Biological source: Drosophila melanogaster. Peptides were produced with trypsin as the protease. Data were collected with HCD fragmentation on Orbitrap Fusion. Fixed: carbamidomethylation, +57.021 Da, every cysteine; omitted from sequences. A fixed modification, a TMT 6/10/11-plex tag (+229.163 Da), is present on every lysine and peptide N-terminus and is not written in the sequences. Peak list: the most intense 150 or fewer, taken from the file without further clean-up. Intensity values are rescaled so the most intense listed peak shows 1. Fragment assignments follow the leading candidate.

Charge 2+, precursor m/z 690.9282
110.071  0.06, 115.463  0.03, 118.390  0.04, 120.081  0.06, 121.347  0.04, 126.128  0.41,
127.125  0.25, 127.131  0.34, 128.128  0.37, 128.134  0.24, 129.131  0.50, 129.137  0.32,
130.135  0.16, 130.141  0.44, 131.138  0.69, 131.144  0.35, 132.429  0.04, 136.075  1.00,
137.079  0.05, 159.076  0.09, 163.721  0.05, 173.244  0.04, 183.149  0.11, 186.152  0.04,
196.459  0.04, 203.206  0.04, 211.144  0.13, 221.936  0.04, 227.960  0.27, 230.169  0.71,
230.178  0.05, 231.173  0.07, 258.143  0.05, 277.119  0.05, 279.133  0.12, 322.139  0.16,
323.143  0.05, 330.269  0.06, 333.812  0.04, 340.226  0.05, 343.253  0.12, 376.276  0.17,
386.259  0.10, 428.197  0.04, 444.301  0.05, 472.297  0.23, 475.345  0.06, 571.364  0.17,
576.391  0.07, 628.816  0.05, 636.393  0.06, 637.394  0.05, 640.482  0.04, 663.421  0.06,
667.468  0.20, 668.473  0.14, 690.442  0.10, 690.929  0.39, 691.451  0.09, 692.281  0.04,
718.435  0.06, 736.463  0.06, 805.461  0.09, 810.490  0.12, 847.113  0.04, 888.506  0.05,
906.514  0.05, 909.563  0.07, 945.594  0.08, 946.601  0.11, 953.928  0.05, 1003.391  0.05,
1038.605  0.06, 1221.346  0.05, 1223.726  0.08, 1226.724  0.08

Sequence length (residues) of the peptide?
The peptide has 8 residues.

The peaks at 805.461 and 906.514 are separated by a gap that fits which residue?
The gap comes to 101.053. The residue that fits is threonine (T), residue mass 101.048.

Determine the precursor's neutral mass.
The expression (m/z − 1.00728) × 2 evaluates to 1379.842 Da.

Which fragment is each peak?
- imm(F), 120.081
- reporter ion, 126.128
- reporter ion, 127.125
- reporter ion, 127.131
- reporter ion, 128.128
- reporter ion, 128.134
- reporter ion, 129.131
- reporter ion, 129.137
- reporter ion, 130.135
- reporter ion, 130.141
- reporter ion, 131.138
- reporter ion, 131.144
- tag ion, 230.169
- tag ion M+1, 231.173
- b_1, 343.253
- y_1, 376.276
- a_2, 444.301
- b_2, 472.297
- y_2, 475.345
- b_3, 571.364
- y_3, 576.391
- y_4, 663.421
- a_4, 690.442
- prec 2+, 690.929
- b_4, 718.435
- b_5, 805.461
- y_5, 810.490
- b_6-H2O, 888.506
- b_6, 906.514
- y_6, 909.563
- y_7, 1038.605

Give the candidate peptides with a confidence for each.
LEVFSTVK (0.99)

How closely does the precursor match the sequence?
Using the theoretical m/z of 690.9288, one obtains an error of -0.8 ppm.

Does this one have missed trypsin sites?
Missed cleavages: none.